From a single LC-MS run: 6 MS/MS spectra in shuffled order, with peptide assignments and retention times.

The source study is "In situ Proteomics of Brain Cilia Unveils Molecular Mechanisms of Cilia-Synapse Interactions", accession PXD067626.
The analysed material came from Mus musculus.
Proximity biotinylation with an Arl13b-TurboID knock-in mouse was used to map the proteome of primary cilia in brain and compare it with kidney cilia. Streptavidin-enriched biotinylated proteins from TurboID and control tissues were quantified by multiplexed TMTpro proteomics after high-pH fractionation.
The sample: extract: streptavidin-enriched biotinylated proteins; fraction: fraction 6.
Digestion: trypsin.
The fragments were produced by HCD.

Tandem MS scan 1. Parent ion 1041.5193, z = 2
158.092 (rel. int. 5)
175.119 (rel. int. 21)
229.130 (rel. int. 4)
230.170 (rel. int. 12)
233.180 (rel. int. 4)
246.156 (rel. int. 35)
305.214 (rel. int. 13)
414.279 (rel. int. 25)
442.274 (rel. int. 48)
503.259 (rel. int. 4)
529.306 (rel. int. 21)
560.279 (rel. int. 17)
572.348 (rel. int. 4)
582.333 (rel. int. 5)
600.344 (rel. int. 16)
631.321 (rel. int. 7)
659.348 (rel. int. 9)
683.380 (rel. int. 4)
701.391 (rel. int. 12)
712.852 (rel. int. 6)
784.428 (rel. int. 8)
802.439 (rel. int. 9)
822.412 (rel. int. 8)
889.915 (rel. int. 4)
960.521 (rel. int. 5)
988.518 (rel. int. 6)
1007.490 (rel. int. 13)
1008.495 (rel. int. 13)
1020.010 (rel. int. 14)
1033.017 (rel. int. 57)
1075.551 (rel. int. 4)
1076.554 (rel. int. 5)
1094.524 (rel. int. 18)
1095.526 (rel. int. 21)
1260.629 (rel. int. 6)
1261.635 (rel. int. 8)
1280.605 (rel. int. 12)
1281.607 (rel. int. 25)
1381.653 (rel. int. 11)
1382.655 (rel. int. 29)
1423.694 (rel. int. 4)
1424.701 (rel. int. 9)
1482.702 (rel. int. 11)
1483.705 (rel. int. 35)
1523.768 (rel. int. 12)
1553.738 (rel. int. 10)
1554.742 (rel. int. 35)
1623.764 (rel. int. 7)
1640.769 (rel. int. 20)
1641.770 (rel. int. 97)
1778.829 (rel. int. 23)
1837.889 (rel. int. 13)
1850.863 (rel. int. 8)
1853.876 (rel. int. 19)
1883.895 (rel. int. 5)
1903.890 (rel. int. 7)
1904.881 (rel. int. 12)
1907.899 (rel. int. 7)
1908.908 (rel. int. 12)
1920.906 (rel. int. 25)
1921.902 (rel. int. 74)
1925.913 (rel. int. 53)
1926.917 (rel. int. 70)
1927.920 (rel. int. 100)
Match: [TMTpro]-HSATTWSGQYVGGAEAR - secure
What each peak is:
158.092: y1-NH3
175.119: y1
229.130: y2-NH3
246.156: y2
305.214: intact tag
414.279: a1
442.274: b1
503.259: y5
529.306: b2
560.279: y6
572.348: a3
582.333: b3-H2O
600.344: b3
659.348: y7
683.380: b4-H2O
701.391: b4
784.428: b5-H2O
802.439: b5
822.412: y8
960.521: a6
988.518: b6
1007.490: y10
1008.495: y10+i
1033.017: precursor-NH3²⁺
1075.551: b7
1076.554: b7+i
1094.524: y11
1095.526: y11+i
1260.629: b9
1261.635: b9+i
1280.605: y12
1381.653: y13
1423.694: b10
1482.702: y14
1553.738: y15
1640.769: y16
Elution time: 26.8 minutes

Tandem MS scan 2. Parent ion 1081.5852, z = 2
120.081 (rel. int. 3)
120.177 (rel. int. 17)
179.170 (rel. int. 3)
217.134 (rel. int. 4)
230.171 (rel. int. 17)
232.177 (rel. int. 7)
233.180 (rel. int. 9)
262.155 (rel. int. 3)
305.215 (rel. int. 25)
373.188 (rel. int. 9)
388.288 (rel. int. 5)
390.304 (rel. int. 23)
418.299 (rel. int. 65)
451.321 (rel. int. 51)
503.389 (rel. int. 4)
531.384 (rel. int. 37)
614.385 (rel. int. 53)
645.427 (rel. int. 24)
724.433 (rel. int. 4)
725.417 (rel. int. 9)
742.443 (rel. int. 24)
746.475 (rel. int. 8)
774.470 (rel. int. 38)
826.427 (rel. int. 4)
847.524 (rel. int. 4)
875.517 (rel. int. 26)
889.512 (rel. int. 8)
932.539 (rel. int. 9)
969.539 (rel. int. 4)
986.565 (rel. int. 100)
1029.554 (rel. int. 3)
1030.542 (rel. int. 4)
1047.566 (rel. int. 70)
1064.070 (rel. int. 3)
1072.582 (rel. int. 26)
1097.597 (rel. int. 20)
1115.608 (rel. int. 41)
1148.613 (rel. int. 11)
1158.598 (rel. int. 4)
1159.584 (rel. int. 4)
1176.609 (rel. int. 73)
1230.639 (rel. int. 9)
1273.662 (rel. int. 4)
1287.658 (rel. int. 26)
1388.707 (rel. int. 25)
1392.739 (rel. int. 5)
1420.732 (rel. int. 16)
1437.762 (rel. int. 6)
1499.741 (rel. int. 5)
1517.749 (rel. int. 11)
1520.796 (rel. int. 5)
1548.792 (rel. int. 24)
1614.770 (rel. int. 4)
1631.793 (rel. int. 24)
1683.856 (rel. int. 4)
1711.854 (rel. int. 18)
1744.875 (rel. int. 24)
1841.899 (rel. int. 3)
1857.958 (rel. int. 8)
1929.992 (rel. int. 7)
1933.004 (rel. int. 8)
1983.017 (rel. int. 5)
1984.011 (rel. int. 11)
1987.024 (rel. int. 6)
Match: [TMTpro]-LLNETGDEPFQYK[TMTpro] - secure
What each peak is:
120.081: F immonium
305.215: intact tag
373.188: internal PFQ
390.304: a1
418.299: b1
451.321: y1
503.389: a2
531.384: b2
614.385: y2
645.427: b3
724.433: y3-H2O
725.417: y3-NH3
742.443: y3
746.475: a4
774.470: b4
847.524: a5
875.517: b5
889.512: y4
932.539: b6
969.539: y5-NH3
986.565: y5
1029.554: b7-H2O
1030.542: b7-NH3
1047.566: b7
1072.582: precursor-H2O²⁺
1097.597: y6-H2O
1115.608: y6
1148.613: a8
1158.598: b8-H2O
1159.584: b8-NH3
1176.609: b8
1230.639: y7
1273.662: b9
1287.658: y8
1388.707: y9
1392.739: a10
1420.732: b10
1499.741: y10-H2O
1517.749: y10
1520.796: a11
1548.792: b11
1614.770: y11-NH3
1631.793: y11
1683.856: a12
1711.854: b12
1744.875: y12
Elution time: 70.3 minutes

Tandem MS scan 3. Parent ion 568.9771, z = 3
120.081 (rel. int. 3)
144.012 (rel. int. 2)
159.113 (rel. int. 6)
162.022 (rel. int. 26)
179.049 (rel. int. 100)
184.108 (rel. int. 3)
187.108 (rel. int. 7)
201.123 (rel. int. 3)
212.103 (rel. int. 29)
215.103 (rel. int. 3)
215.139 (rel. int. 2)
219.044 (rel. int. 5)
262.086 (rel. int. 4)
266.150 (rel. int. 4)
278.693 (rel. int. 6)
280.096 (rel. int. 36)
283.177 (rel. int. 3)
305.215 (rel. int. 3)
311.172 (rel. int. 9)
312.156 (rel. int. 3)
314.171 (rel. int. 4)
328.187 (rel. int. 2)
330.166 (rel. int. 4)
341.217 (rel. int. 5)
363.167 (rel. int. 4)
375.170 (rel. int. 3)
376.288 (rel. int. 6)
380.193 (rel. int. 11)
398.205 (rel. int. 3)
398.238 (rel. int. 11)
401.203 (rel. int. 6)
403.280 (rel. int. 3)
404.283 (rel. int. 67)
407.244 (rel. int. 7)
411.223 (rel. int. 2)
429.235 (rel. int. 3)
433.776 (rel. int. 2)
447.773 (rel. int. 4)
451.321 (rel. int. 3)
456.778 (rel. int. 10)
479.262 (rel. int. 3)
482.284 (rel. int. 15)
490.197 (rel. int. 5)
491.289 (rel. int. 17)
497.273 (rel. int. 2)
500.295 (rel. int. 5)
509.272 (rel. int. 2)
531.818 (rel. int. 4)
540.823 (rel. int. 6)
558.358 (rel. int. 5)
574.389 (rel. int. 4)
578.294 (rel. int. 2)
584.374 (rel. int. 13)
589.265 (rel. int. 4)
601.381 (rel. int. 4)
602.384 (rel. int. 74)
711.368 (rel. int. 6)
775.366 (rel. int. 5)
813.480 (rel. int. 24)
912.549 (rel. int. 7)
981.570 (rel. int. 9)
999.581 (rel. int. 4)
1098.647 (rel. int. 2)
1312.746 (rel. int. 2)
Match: [TMTpro]-VPTPNVSVVDLTC[Carbamidomethyl] - secure
What each peak is:
159.113: internal VS-CO
179.049: y1
184.108: internal PN-CO
187.108: internal VS
212.103: internal PN
215.103: internal VD
215.139: internal LT
262.086: y2-H2O
280.096: y2
305.215: intact tag
311.172: internal PNV
312.156: internal DLT-H2O
314.171: internal VVD
328.187: internal VDL
330.166: internal DLT
375.170: y3-H2O
376.288: a1
398.205: internal PNVS
401.203: internal SVVD
404.283: b1
429.235: internal VDLT
490.197: y4-H2O
497.273: internal PNVSV
509.272: internal PTPNV
574.389: a3
584.374: b3-H2O
589.265: y5-H2O
602.384: b3
775.366: y7-H2O
813.480: b5
912.549: b6
981.570: b7-H2O
999.581: b7
1098.647: b8
1312.746: b10
Elution time: 73.8 minutes

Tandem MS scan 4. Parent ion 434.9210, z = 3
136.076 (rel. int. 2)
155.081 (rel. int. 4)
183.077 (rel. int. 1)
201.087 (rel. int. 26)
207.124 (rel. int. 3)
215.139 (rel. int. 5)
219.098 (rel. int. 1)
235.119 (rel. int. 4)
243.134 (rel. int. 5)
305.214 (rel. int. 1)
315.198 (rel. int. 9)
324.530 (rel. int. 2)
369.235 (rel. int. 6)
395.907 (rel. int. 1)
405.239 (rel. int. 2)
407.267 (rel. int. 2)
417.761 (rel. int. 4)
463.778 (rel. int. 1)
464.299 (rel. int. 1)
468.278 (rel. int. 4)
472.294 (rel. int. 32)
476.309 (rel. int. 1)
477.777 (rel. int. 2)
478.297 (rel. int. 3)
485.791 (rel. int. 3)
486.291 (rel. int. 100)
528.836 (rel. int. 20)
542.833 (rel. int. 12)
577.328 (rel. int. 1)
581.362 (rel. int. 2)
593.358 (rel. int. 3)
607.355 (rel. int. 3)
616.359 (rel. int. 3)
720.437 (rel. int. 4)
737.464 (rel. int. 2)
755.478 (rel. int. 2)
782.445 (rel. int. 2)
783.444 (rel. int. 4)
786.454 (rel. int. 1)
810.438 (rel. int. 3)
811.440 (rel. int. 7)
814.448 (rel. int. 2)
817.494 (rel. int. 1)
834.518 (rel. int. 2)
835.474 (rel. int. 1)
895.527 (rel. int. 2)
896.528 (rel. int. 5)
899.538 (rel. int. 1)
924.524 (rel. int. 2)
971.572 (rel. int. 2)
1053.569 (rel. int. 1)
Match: [TMTpro]-YLRPHLEA - secure
What each peak is:
136.076: Y immonium
201.087: y2-H2O
207.124: internal PH-CO
215.139: internal LE-CO
219.098: y2
235.119: internal PH
243.134: internal LE
305.214: intact tag
369.235: b3²⁺
417.761: b4²⁺
468.278: b1
477.777: b5-NH3²⁺
486.291: b5²⁺
542.833: b6²⁺
581.362: b2
607.355: b7²⁺
720.437: b3-NH3
737.464: b3
817.494: b4-NH3
834.518: b4
835.474: y7
971.572: b5
Elution time: 35.0 minutes

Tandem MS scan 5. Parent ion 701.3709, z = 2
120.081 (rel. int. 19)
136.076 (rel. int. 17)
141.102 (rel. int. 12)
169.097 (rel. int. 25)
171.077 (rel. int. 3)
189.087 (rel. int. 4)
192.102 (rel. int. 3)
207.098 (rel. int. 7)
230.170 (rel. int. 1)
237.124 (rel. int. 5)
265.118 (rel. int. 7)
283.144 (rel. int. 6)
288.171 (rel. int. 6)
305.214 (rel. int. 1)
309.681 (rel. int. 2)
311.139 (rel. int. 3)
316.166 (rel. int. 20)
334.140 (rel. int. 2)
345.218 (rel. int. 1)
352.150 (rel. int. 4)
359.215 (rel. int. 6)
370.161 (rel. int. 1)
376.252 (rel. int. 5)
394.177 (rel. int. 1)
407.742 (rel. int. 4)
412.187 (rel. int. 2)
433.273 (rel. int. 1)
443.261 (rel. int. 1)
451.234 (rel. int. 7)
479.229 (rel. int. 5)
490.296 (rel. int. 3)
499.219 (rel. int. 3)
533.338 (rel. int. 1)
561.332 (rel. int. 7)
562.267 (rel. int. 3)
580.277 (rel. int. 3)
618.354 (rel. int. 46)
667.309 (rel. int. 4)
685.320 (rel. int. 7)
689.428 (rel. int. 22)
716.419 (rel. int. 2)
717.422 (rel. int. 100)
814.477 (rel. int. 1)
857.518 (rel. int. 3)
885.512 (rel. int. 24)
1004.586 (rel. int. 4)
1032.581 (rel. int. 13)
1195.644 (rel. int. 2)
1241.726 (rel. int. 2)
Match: [TMTpro]-AGGAGVPAFYTS - secure
What each peak is:
120.081: F immonium
136.076: Y immonium
141.102: internal PA-CO
169.097: internal PA
189.087: y2-H2O
207.098: y2
237.124: internal YT-CO
265.118: internal YT
283.144: internal FY-CO
305.214: intact tag
311.139: internal FY
316.166: internal PAF
352.150: y3-H2O
370.161: y3
376.252: b1
394.177: internal FYT-H2O
412.187: internal FYT
433.273: b2
479.229: internal PAFY
490.296: b3
499.219: y4-H2O
533.338: a4
561.332: b4
580.277: internal PAFYT
618.354: b5
667.309: y6-H2O
685.320: y6
689.428: a6
717.422: b6
814.477: b7
857.518: a8
885.512: b8
1004.586: a9
1032.581: b9
1195.644: b10
Elution time: 55.5 minutes

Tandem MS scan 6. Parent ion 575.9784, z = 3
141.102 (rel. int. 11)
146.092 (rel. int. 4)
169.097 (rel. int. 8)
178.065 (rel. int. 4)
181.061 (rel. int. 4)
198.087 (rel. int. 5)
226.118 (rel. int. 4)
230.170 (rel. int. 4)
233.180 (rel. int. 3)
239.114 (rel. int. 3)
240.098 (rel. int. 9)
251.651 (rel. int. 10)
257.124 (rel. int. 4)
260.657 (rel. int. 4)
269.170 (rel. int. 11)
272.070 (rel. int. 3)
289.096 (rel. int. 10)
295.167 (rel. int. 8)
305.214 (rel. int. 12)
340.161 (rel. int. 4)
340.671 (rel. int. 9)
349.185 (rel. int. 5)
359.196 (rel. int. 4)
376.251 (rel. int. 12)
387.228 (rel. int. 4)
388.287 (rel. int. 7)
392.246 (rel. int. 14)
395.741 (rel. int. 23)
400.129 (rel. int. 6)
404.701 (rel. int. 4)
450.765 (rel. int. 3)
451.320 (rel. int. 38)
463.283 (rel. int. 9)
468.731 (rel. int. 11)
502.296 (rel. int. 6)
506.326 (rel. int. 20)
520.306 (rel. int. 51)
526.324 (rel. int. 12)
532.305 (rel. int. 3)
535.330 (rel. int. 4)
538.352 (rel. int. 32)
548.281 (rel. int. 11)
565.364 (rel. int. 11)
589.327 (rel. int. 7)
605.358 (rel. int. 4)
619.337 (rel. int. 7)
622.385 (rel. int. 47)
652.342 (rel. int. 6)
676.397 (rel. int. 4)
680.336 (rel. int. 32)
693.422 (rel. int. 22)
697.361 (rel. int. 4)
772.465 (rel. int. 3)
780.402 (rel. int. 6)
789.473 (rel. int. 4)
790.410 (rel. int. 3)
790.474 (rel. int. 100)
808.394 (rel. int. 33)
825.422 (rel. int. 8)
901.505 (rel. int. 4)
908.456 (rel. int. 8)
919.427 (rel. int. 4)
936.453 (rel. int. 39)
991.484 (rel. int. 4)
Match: [TMTpro]-SQC[Carbamidomethyl]QQPAGNK[TMTpro] - secure
What each peak is:
141.102: internal PA-CO
169.097: internal PA
226.118: internal QP
257.124: internal QQ
289.096: internal QC[Carbamidomethyl]
305.214: intact tag
340.161: internal PAGN
387.228: y5-NH3²⁺
392.246: b1
395.741: y5²⁺
451.320: y1
502.296: b2-H2O
520.306: b2
565.364: y2
605.358: y3-NH3
622.385: y3
652.342: a3
676.397: y4-NH3
680.336: b3
693.422: y4
780.402: a4
790.474: y5
808.394: b4
901.505: y6-NH3
908.456: a5
919.427: b5-NH3
936.453: b5
Elution time: 13.1 minutes